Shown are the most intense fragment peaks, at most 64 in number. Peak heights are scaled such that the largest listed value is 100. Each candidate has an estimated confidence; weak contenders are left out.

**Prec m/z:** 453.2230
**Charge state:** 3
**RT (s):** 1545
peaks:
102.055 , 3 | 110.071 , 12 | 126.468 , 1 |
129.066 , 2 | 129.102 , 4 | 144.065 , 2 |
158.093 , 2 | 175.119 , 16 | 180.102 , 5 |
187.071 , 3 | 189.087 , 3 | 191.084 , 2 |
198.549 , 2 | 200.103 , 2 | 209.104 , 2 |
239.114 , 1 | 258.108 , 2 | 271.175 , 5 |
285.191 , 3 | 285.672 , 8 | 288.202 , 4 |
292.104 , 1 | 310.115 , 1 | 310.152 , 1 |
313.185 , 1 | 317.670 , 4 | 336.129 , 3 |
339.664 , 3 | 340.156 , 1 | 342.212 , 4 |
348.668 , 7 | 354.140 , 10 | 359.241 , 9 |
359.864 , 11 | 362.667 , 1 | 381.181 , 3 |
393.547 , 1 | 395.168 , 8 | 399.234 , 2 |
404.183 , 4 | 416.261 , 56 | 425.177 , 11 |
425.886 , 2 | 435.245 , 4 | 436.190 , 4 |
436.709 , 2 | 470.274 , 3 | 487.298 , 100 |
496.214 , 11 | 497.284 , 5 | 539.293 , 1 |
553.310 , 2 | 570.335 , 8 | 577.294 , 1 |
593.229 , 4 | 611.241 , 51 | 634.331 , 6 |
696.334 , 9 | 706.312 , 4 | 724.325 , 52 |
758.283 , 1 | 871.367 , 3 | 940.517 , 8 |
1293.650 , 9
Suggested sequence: DTHAADLM(ox)AGALR [99%]
Elemental formula: C55H92N18O20S
Calculated mass: 1356.6456 Da
Error: +1.2 ppm
Bond coverage: 10 of 12
From protein: acetyl-CoA C-acyltransferase (SMACR_03432, A0A8S8ZM99)
Location: 54-66
Order taken from the database: D1-H3
Assigned peaks:
mz,ion
110.071,Imm-H
129.066,internal AG
158.093,y1-NH3
175.119,y1
187.071,internal AD
189.087,a2
200.103,internal AGA
209.104,internal HA
239.114,internal TH
258.108,internal AAD
271.175,y2-NH3
285.672,y6-CH4SO(2+)
288.202,y2
310.152,internal THA
313.185,internal AGAL
317.670,y6(2+)
336.129,b3-H2O
342.212,y3-NH3
354.140,b3
359.241,y3
362.667,b7(2+)
395.168,internal HAAD
399.234,y4-NH3
416.261,y4
425.177,b4
470.274,y5-NH3
487.298,y5
496.214,b5
570.335,y6-CH4SO
593.229,b6-H2O
611.241,b6
634.331,y6
696.334,a7
706.312,b7-H2O
724.325,b7
871.367,b8
940.517,y10-CH4SO

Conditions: The biological material was derived from Sordaria macrospora. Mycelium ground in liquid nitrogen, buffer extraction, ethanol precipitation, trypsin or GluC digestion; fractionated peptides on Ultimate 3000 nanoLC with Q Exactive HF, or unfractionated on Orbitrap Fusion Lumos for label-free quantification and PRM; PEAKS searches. Sample details: strain: R19027 (wild type); genotype: wild type; genome: PRJNA391581; material: mycelium; time: 7 days; medium: BMM liquid medium; method: trypsin digestion, pH 8. Proteins were subjected to digestion with trypsin.